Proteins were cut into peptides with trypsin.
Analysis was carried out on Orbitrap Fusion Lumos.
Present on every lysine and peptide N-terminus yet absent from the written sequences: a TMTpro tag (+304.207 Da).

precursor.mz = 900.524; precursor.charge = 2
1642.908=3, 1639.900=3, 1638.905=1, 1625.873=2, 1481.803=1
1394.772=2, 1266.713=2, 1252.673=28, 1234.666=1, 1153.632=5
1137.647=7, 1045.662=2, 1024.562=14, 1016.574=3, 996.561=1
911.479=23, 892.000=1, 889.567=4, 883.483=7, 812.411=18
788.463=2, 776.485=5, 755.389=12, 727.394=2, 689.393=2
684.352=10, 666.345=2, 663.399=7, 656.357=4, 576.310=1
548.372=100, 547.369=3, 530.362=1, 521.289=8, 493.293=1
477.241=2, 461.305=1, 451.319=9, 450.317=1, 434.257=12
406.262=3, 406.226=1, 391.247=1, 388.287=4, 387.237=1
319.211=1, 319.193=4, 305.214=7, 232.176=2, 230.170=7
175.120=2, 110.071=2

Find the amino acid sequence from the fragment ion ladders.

With m/z 900.524 and charge 2+, the precursor has a neutral mass of 1799.033 Da.

y series, C-terminal end first, starting from the mass of water plus a proton (19.018):
y1 451.319: +432.301 = K(+304.21)
y2 548.372: +97.053 = P
y3 663.399: +115.027 = D
y4 776.485: +113.086 = L/I
y5 889.567: +113.082 = L/I
y ion 1045.662: +156.095 = a gap, perhaps R, or G + V
Intact peptide (MH+) less the final y ion: 754.38 = an unread stretch

Beginning at a proton (1.007), read the b ions from the N-terminus:
b1 434.257: +433.250 = E with the terminal +304.21
b2 521.289: +87.032 = S
b3 684.352: +163.063 = Y
b4 755.389: +71.037 = A
b5 812.411: +57.022 = G
b6 911.479: +99.068 = V
b7 1024.562: +113.083 = L/I
b8 1137.647: +113.085 = L/I
b9 1252.673: +115.026 = D
The whole peptide (MH+ - H2O) lies 529.36 above the last b ion, matching a gap, perhaps K(+304.21) + P

Matched peptide: ESYAGVILDPK. Calculated mass: 1799.033 Da. The masses do not tell L from I, so that choice is not read from the ladders.

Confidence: confident, 99%
Peak labels: 548.372 y2, 1252.673 b9, 911.479 b6, 812.411 b5, 1024.562 b7, 755.389 b4, 434.257 b1, 684.352 b3, 451.319 y1, 521.289 b2, 1137.647 b8, 883.483 a6, 305.214 tag ion, 663.399 y3, 776.485 y4, 656.357 a3, 889.567 y5, 406.262 a1, 727.394 a4, 1045.662 y7, 666.345 b3-H2O, 493.293 a2, 996.561 a7, 1234.666 b9-H2O, 530.362 y2-H2O